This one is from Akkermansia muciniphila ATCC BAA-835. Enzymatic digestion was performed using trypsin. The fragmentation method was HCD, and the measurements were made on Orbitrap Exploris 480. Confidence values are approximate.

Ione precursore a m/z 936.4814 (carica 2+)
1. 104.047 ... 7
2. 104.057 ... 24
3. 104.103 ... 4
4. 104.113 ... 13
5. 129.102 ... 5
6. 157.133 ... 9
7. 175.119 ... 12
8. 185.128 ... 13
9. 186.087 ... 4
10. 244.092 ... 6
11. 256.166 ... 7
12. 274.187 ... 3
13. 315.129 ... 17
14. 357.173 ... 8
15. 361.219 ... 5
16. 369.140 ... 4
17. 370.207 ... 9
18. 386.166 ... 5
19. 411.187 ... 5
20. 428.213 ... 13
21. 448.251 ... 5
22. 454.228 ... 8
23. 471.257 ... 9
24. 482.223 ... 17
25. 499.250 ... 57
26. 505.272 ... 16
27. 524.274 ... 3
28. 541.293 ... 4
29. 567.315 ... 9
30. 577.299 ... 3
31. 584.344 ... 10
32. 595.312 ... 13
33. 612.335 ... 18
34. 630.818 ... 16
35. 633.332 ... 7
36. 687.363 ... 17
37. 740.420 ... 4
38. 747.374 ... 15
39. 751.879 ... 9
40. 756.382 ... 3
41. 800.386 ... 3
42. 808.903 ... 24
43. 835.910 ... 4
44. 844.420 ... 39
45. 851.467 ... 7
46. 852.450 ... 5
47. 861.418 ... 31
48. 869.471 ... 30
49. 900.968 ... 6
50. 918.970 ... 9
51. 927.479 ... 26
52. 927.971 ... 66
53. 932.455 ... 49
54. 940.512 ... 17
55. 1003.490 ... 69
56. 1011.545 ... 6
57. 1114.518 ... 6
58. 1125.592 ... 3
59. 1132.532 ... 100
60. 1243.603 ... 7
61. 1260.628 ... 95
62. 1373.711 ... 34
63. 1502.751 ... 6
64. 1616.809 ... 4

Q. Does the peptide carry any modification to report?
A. None.

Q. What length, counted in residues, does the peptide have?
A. Number of residues: 18.

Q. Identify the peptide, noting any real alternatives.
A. ALANEIKEAANNQGSSVR
How sure: 0.99

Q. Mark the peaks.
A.
1132.532,y11
1260.628,y12
1003.490,y10
927.971,parent-NH3 2+
499.250,b5
932.455,y9
844.420,y16 2+
1373.711,y13
861.418,y8
869.471,b8
927.479,parent-H2O 2+
808.903,y15 2+
612.335,b6
687.363,y13 2+
940.512,b9
482.223,b5-NH3
315.129,ANE internal
630.818,y12 2+
505.272,y5
747.374,y7
595.312,b6-NH3
428.213,LANE internal
185.128,b2
175.119,y1
370.207,b4
751.879,y14 2+
157.133,a2
471.257,a5
357.173,NEI internal
633.332,y6
256.166,b3
851.467,b8-H2O
1243.603,y12-NH3
1502.751,y14
1011.545,b10
244.092,NE internal
1114.518,y11-H2O
900.968,y17 2+
386.166,EAAN internal
361.219,y3
852.450,b8-NH3
448.251,y4
1616.809,y15
186.087,AN internal
835.910,y16-NH3 2+
756.382,b15 2+
800.386,y15-NH3 2+
274.187,y2
1125.592,b11

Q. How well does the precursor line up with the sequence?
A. theoretical_mz=936.4821; error=-0.8 ppm.